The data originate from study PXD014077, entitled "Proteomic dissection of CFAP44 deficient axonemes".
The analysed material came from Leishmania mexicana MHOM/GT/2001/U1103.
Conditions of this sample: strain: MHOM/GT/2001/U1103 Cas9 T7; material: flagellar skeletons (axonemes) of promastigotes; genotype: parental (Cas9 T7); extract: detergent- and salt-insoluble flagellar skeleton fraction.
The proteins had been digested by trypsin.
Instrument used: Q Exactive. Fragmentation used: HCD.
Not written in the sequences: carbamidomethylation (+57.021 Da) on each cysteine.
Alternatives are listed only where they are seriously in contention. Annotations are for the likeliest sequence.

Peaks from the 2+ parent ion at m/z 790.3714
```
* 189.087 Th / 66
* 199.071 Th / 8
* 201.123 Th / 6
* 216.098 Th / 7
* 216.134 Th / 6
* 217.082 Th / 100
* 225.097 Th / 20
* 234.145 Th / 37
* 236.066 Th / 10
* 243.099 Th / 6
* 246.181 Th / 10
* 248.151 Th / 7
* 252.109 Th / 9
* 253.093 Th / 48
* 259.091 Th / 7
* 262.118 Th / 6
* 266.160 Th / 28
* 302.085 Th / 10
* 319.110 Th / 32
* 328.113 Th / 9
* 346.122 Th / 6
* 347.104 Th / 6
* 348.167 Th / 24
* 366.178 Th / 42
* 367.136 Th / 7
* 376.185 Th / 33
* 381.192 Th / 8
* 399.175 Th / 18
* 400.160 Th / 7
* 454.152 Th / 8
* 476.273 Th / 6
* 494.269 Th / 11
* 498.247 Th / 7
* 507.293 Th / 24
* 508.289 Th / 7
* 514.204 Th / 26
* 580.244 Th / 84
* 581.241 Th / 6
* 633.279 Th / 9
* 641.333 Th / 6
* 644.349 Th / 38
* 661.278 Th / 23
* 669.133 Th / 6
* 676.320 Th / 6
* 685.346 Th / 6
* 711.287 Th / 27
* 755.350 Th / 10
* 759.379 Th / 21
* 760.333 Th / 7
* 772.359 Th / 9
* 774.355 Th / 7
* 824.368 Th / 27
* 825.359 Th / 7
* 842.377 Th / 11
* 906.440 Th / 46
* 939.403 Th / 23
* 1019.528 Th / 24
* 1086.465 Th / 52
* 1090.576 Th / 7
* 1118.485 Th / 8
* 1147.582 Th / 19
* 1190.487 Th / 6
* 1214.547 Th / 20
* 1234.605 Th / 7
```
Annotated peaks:
y2 +VK 246.181
y4 +NF 507.293
y5 +H 644.349
y6 +D 759.379
y7 +F 906.440
y8 +I 1019.528
y9 +A 1090.576
y10 +G 1147.582
y11 +S 1234.605
b2 +SE 217.082
b3 +E 346.122
b2-H2O 199.071
b3-H2O 328.113
a2 189.087
internal SGA 216.098
internal DHN 367.136
internal IFD 376.185
internal HNF 399.175
internal FDH 400.160
internal HNFV 498.247
internal FDHN 514.204
Peptide matches:
1. SEESGAIFDHNFVK | near certain
PTMs: none
Formula: C70H102N18O24
Calculated mass: 1578.7314 Da
Mass error: -2.0 ppm
Explained intensity: 41%
Species: Leishmania mexicana
Precursor neutral mass: 1578.728 Da
Stretches of unproven order: S1-E2, N11-F12, V13-K14